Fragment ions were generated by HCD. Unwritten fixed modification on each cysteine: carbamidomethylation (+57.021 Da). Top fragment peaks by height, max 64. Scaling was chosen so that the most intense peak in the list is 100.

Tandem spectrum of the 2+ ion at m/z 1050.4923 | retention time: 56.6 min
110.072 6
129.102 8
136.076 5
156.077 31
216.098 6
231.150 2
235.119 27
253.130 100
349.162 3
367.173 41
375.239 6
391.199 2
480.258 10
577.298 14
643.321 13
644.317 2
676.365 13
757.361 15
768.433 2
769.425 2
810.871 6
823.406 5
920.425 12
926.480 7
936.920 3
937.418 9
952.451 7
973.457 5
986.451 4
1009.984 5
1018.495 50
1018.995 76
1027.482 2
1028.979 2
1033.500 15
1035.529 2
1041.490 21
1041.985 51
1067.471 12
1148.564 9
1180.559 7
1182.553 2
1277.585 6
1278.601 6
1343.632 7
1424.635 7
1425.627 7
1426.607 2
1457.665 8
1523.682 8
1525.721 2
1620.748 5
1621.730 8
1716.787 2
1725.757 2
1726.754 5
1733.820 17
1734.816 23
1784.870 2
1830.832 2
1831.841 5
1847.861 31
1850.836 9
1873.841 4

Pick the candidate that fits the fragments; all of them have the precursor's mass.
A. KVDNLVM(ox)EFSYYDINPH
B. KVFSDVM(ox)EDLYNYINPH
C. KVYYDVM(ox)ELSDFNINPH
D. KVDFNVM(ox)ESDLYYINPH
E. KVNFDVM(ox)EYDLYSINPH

B

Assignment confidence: 99%
Peak assignments:
immonium H	110.072
immonium Y	136.076
y1	156.077
y2-H2O	235.119
y2	253.130
y3-H2O	349.162
y3	367.173
b3	375.239
internal-LYN	391.199
y4	480.258
b5	577.298
y5	643.321
b6	676.365
y6	757.361
b13^2	810.871
b7	823.406
y7	920.425
y15^2	936.920
b8	952.451
y16^2	986.451
precursor-CH4SO^2	1018.495
precursor-CH4SO^2 isotope	1018.995
y8	1033.500
precursor-H2O^2	1041.490
precursor-NH3^2	1041.985
b9	1067.471
b10	1180.559
y10	1277.585
b11	1343.632
y11	1424.635
y11 isotope	1425.627
b12	1457.665
y12	1523.682
b13	1620.748
b14-NH3	1716.787
y14	1725.757
b14	1733.820
b14 isotope	1734.816
b15-NH3	1830.832
b15-NH3 isotope	1831.841
b15	1847.861